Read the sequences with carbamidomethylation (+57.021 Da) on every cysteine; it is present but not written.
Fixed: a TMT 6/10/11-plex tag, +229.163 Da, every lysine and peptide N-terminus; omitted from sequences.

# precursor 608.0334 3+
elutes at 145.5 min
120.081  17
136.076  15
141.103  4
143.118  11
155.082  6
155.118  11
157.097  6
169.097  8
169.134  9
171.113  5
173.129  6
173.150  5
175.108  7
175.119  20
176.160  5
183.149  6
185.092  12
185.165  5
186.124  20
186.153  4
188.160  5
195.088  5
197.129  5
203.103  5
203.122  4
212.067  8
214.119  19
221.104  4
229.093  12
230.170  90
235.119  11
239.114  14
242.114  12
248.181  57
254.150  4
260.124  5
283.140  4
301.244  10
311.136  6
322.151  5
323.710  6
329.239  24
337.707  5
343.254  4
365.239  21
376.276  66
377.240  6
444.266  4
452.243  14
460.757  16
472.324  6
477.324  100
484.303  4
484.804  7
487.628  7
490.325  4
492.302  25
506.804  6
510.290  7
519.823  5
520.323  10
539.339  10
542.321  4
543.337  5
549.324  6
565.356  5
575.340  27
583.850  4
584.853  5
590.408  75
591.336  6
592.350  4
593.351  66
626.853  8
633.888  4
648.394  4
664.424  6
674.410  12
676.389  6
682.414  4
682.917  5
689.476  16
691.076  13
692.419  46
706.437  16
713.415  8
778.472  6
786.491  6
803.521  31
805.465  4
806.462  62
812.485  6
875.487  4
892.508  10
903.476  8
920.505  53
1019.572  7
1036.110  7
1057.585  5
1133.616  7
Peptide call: VYTVNNVNVITK
How sure: 99%
Theoretical neutral mass: 1821.0766 Da | Matched intensity: 59% | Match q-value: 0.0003 | Organism: Homo sapiens | Order taken from the database: none
Annotated peaks: 376.276 y1 +K, 477.324 y2 +T, 590.408 y3 +I, 689.476 y4 +V, 803.521 y5 +N, 444.266 y10(3+), 329.239 b1 +V, 492.302 b2 +Y, 593.351 b3 +T, 692.419 b4 +V, 806.462 b5 +N, 920.505 b6 +N, 1019.572 b7 +V, 1133.616 b8 +N, 786.491 y5-NH3, 575.340 b3-H2O, 674.410 b4-H2O, 903.476 b6-NH3, 301.244 a1, 565.356 a3, 664.424 a4, 778.472 a5, 892.508 a6, 186.124 VN-CO internal, 214.119 VN internal, 229.093 NN internal, 136.076 Y immonium, 230.170 intact tag

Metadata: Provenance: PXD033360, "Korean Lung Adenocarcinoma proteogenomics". In terms of species, the sample is from Homo sapiens. Experimental condition: material: lung tissue; clinical group: never-smoker lung adenocarcinoma without EGFR or ALK alteration; extract: tryptic peptides, high-pH reversed-phase fraction, global proteome; fraction: 19. The peptides come from proteins digested with trypsin. Tandem mass spectra were obtained on Q Exactive by means of HCD fragmentation.